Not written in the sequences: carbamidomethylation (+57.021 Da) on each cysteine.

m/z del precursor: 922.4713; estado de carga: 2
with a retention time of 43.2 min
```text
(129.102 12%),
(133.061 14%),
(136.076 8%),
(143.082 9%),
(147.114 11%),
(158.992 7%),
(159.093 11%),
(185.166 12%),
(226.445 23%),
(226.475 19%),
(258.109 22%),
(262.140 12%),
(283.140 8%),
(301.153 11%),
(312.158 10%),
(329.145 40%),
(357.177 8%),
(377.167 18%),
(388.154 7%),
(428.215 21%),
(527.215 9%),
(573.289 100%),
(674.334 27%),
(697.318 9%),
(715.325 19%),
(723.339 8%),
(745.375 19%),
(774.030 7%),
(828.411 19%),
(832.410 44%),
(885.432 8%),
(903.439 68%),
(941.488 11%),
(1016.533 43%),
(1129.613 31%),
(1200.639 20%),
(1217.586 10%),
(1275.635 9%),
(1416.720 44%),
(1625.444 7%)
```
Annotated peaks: [(147.114, "y1 +K"), (262.140, "y2 +D"), (377.167, "y3 +D"), (573.289, "y5 +PV"), (674.334, "y6 +T"), (745.375, "y7 +A"), (832.410, "y8 +S"), (903.439, "y9 +A"), (1016.533, "y10 +L"), (1129.613, "y11 +L"), (1200.639, "y12 +A"), (1416.720, "y14 +SE"), (143.082, "b2 +AA"), (258.109, "b3 +D"), (329.145, "b4 +A"), (428.215, "b5 +V"), (715.325, "b8 +SEA"), (828.411, "b9 +L"), (941.488, "b10 +L"), (129.102, "y1-H2O"), (885.432, "y9-H2O"), (697.318, "b8-H2O"), (301.153, "a4"), (312.158, "PVD internal"), (357.177, "ADAV internal")]
Rank 1: AADAVSEALLASATPVDDK
How sure: 99%
Modifications: none
Elemental formula: C78H130N20O31
Explained intensity: 80%
Order taken from the database: S6-E7, P15-V16

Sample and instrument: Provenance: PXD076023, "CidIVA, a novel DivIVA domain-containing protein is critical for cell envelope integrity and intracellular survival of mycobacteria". Sample conditions: organism: Mycobacterium smegmatis; material: cell lysate immunoprecipitate; treatment: anti-FLAG pull-down; time: 12 h growth. The proteins underwent trypsin digestion. Spectra from orbitrap, fragmentation method HCD.